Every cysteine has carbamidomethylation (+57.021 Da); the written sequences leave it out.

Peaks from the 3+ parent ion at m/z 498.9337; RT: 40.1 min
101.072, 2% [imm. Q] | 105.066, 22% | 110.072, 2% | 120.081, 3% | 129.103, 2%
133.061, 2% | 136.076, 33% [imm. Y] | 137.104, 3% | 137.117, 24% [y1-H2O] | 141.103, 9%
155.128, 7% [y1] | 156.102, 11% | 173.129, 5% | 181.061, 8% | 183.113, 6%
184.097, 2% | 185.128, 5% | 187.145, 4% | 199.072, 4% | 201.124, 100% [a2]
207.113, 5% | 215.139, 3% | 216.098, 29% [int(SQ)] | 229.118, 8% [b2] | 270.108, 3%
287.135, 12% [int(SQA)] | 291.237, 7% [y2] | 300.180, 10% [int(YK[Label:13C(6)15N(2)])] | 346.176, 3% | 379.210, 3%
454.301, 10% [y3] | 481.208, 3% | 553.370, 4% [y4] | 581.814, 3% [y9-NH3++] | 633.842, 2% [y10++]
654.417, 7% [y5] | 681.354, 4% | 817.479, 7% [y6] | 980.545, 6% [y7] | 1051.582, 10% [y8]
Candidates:
  DISQAYYTVYK[Label:13C(6)15N(2)]K[Label:13C(6)15N(2)] 99%
Modifications: a heavy SILAC label on K11 and a heavy SILAC label on K12 | Molecular formula: C57[13C]12H103N11[15N]4O21 | Mass error: +3.7 ppm | Matched intensity: 71% | Backbone bonds with an ion: 9 of 11 | Source protein: Annexin A3 (ANXA3, P12429) | Residues: 127-138 | Order taken from the database: D1-I2, S3-Q4

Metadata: Experimental condition: organism: Homo sapiens; hepatitis C virus; strain: Huh7.5; material: cell lysate streptavidin pull-down; extract: biotinylated proteins, streptavidin enrichment, in-gel trypsin digest. Enzymatic digestion was performed using trypsin. Precursors were fragmented using HCD; instrument: Q Exactive.